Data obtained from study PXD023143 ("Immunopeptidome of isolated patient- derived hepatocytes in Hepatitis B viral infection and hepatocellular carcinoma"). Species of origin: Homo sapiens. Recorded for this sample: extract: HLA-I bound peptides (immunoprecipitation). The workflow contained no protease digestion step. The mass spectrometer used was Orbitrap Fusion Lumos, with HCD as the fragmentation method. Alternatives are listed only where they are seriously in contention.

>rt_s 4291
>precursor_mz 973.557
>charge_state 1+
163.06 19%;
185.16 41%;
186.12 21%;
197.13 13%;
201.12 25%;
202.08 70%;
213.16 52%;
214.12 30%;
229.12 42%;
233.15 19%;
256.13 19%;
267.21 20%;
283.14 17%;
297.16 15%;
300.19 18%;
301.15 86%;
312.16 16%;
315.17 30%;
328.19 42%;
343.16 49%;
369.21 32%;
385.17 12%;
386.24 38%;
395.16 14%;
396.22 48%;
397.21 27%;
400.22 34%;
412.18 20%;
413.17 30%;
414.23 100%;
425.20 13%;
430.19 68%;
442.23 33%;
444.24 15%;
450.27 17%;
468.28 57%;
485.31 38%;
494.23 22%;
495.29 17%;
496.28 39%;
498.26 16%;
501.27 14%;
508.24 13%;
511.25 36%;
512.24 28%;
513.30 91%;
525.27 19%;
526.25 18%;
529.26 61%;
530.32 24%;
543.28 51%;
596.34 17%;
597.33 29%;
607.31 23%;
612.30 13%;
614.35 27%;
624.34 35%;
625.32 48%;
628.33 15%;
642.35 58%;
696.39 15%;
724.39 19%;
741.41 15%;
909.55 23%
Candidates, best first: {"VLSNVEVTL": "99%"}
Modifications: none; Monoisotopic mass: 972.5492 Da; Matched intensity: 53%; Bond coverage: 6 of 8; Protein match: Cytoplasmic dynein 1 heavy chain 1 (DYNC1H1, Q14204); Organism: Homo sapiens; Residues the ladder does not order: V1-L2, T8-L9
Peak identities:
  185.16 a2
  213.16 b2
  233.15 y2
  283.14 SNV-H2O internal
  297.16 LSN-H2O internal
  300.19 b3
  301.15 SNV internal
  315.17 LSN internal
  328.19 VEV internal
  343.16 NVE internal
  386.24 a4
  396.22 b4-H2O
  397.21 b4-NH3
  414.23 b4
  430.19 SNVE internal
  442.23 NVEV internal
  485.31 a5
  495.29 b5-H2O
  496.28 b5-NH3
  513.30 b5
  614.35 a6
  624.34 b6-H2O
  625.32 b6-NH3
  642.35 b6
  724.39 b7-NH3
  741.41 b7